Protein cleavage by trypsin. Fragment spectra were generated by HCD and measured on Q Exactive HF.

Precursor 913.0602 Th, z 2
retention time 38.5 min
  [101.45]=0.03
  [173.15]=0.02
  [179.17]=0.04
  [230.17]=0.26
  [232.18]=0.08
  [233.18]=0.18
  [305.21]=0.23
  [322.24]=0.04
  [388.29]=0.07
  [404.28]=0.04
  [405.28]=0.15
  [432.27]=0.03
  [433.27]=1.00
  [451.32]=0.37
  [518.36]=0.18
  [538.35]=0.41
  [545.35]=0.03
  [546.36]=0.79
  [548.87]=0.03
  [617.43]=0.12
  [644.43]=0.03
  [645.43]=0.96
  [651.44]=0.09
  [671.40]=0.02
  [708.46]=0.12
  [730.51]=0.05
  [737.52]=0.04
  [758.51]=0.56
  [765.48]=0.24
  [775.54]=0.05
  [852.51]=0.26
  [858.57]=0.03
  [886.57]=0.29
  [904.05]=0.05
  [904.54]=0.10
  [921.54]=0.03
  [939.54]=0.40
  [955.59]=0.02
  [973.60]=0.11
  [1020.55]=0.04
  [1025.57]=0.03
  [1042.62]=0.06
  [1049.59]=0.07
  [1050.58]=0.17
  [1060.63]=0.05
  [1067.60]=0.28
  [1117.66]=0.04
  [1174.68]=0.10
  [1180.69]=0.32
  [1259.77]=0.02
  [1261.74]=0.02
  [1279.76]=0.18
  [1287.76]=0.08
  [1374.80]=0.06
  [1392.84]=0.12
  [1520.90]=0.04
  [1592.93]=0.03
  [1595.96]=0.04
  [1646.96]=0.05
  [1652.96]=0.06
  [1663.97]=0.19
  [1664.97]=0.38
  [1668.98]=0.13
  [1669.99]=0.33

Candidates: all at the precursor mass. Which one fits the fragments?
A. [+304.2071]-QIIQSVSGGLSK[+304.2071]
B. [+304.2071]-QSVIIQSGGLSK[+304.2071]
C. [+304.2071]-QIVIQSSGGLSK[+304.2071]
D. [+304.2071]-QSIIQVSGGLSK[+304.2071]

C; [+304.2071]-QIVIQSSGGLSK[+304.2071]. In terms of matched b and y ions, the counts are 16 for A, 14 for B, 22 for C and 14 for D.

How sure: 0.99
Fragment ions: whole tag (305.21) | a1 (405.28) | b1 (433.27) | y1 (451.32) | a2 (518.36) | y2 (538.35) | b2 (546.36) | a3 (617.43) | b3 (645.43) | y3 (651.44) | y4 (708.46) | a4 (730.51) | b4 (758.51) | y5 (765.48) | y6 (852.51) | a5 (858.57) | b5 (886.57) | precursor-H2O^2 (904.05) | precursor-NH3^2 (904.54) | y7-H2O (921.54) | y7 (939.54) | b6-H2O (955.59) | b6 (973.60) | b7-H2O (1042.62) | y8-H2O (1049.59) | y8-NH3 (1050.58) | b7 (1060.63) | y8 (1067.60) | b8 (1117.66) | b9 (1174.68) | y9 (1180.69) | a10 (1259.77) | y10-H2O (1261.74) | y10 (1279.76) | b10 (1287.76) | b11 (1374.80) | y11 (1392.84)